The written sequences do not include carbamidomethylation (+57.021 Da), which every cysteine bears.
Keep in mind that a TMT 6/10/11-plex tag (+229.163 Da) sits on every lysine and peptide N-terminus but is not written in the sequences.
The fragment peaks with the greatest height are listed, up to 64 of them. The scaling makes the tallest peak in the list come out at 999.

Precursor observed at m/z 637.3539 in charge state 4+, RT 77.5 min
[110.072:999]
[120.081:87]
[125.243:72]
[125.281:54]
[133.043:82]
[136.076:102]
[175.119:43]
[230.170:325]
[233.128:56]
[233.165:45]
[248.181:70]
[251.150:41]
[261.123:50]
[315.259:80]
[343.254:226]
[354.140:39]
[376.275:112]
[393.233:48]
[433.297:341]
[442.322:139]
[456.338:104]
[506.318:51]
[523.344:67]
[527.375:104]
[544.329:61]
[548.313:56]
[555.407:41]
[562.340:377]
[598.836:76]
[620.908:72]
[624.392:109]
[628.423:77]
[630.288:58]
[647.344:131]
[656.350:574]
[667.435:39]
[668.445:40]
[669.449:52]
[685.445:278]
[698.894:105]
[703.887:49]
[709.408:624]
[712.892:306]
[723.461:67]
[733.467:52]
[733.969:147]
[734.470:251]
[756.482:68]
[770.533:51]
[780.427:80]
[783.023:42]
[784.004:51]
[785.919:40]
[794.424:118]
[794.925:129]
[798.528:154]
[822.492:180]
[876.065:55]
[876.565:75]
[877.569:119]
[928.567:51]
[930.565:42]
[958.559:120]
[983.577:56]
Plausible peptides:
  IIATGLCHTDLYHLFEGK	99%
Elemental formula: C111[13C]8H186N26[15N]2O31S; Share of listed intensity explained: 73%; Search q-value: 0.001; Source protein: Alcohol dehydrogenase 8b (LOC115543782, A0A8C5CKV0); Location: 86-103; Protein's organism: Gadus morhua; Measured neutral mass: 2545.386 Da; Order not shown by the fragments: none
Annotated peaks:
110.072 → H immonium
120.081 → F immonium
133.043 → C(cam) immonium
136.076 → Y immonium
230.170 → whole tag
251.150 → internal HL
315.259 → a1
343.254 → b1
354.140 → internal HTD
376.275 → y1
433.297 → y2
456.338 → b2
527.375 → b3
544.329 → y3-H2O
548.313 → b8 2+
562.340 → y3
598.836 → b9 2+
628.423 → b4
647.344 → b10-H2O 2+
656.350 → b10 2+
667.435 → b5-H2O
685.445 → b5
703.887 → b11-H2O 2+
709.408 → y4
712.892 → b11 2+
770.533 → a6
785.919 → y11-H2O 2+
794.424 → b12 2+
794.925 → y11 2+
798.528 → b6
822.492 → y5
930.565 → a7
958.559 → b7
Apparently also in the isolation window: LVLSNATPYVTFK, charge 3, m/z 637.72; its peaks: b2 442.322, y2 523.344, b3 555.407, y3 624.392, y4 723.461, b5 756.482, b7 928.567, y6 983.577

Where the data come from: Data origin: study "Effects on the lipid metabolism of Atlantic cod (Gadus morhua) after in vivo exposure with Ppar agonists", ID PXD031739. The sample analysed here came from Gadus morhua. Conditions of this sample: material: liver. The peptides result from digestion with trypsin. Acquired on Q Exactive with HCD.